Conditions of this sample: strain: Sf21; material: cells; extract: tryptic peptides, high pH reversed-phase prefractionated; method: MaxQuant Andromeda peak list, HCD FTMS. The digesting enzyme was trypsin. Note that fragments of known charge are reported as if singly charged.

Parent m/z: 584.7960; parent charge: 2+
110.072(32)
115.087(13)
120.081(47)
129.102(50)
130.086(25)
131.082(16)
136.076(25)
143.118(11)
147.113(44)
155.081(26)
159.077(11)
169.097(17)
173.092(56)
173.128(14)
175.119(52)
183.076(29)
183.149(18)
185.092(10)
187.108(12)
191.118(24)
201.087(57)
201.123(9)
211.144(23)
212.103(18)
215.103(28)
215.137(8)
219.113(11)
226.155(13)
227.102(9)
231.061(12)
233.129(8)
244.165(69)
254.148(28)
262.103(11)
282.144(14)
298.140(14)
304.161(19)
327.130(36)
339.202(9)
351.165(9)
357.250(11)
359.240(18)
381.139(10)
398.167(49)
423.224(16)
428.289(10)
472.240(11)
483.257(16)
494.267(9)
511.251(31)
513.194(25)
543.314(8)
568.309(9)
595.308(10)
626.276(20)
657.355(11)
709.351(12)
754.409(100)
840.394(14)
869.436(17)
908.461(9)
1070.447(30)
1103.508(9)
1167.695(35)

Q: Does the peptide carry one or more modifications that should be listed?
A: No reportable modification.

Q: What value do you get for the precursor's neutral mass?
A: Using (m/z − 1.00728) × 2, the mass is 1167.577 Da.

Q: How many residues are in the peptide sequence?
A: 11 residues in total.

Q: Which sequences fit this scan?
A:
* EAVDPNDALPK: 99%

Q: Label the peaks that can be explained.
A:
mz,ion
129.102,y1-H2O
130.086,y1-NH3
147.113,y1
173.092,a2
183.076,b2-H2O
201.087,b2
226.155,y2-H2O
244.165,y2
282.144,b3-H2O
327.130,int DPN
357.250,y3
398.167,int PNDA
428.289,y4
511.251,int PNDAL
543.314,y5
626.276,b6
657.355,y6
754.409,y7
869.436,y8

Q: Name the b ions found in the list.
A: b2 and b6.

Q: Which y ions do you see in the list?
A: y1, y2, y3, y4, y5, y6, y7 and y8.

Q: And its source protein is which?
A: SFRICE_003116 (SFRICE_003116, A0A2H1X1L8, Spodoptera frugiperda), residues 128 to 138; the same sequence is also encoded elsewhere (other genes: 1).

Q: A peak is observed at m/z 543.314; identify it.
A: The peak at m/z 543.314 comes from y5, that is, the last 5 residues (DALPK), charge 1+.